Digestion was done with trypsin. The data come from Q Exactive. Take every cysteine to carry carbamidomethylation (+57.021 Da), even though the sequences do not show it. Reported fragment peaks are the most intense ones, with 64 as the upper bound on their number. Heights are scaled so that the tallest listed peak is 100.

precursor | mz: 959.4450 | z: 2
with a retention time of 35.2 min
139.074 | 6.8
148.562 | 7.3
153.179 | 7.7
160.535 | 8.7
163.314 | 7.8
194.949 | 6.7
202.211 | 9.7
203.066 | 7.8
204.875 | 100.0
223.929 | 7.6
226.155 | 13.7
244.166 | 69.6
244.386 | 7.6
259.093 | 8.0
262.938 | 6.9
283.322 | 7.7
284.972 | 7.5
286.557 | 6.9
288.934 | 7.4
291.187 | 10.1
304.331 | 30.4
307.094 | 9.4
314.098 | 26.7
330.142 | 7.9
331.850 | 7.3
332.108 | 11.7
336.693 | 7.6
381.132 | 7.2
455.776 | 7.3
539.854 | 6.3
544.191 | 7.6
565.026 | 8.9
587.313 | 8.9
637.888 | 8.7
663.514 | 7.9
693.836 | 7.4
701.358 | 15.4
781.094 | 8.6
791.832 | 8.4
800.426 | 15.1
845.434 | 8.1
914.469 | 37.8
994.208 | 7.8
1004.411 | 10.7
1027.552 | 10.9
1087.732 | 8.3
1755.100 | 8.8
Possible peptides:
* DSEETSQNINVNNTQPK	99%
Molecular formula: C76H124N24O34
Calculated mass: 1916.8712 Da
Share of listed intensity explained: 39%
Backbone bonds with an ion: 8 of 16
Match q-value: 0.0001
Observed mass: 1916.875 Da
Stretches of unproven order: D1-S2, E4-N8, N13-Q15, P16-K17
Peak labels: y2 at 244.166 | y5 at 587.313 | y6 at 701.358 | y7 at 800.426 | y8 at 914.469 | y9 at 1027.552 | b2 at 203.066 | b3 at 332.108 | b9 at 1004.411 | y2-H2O at 226.155 | b3-H2O at 314.098 | b5-H2O at 544.191 | int(SQN) at 330.142